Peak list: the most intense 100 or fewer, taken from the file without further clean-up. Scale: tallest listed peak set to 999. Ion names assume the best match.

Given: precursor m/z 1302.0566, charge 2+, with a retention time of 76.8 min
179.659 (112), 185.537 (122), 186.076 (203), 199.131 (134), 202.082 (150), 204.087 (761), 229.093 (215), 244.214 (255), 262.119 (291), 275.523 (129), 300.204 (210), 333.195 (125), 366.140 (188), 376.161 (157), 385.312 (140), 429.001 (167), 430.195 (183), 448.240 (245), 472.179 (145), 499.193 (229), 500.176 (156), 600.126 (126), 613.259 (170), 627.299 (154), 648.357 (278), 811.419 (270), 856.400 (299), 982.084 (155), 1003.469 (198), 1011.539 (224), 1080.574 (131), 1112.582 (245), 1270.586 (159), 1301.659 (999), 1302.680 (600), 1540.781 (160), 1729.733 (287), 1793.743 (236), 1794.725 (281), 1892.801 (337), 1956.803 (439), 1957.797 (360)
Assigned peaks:
y(15) 1956.803
y(15) isotope 1957.797
y(15)-CH4SO 1892.801
y(6) 856.400
b(2) 262.119
b(15)-H2O 1729.733
y(14) 1793.743
y(7) 1003.469
b(3) 376.161
y(4) 627.299
y(2) 333.195
Rank 1: FNNSAIYSDNTEDEFTQM[Oxidation]FWK
Certainty: probable
Lower-ranked matches: none
Formula: C116H159N27O40S
Calculated monoisotopic mass: 2602.0958 Da
Error: +1.1 ppm
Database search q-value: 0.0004
Protein match: G domain-containing protein (EHI_011270, C4M7D6)
Protein positions: 478-498
Organism: Entamoeba histolytica
Residues whose order the peaks leave open: F1-N2, S4-I6, S8-E14, T16-Q17, M18-F19, W20-K21

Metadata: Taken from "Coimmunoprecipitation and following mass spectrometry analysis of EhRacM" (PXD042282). The sample analysed here came from Entamoeba histolytica HM-1:IMSS. Recorded for this sample: strain: HM-1:IMSS; material: trophozoites; genotype: HA-EhRacM overexpression; treatment: DSP crosslinking; medium: BIS medium; extract: anti-HA co-immunoprecipitation eluate. Peptides were produced with trypsin as the protease. Recorded on Orbitrap Fusion Lumos.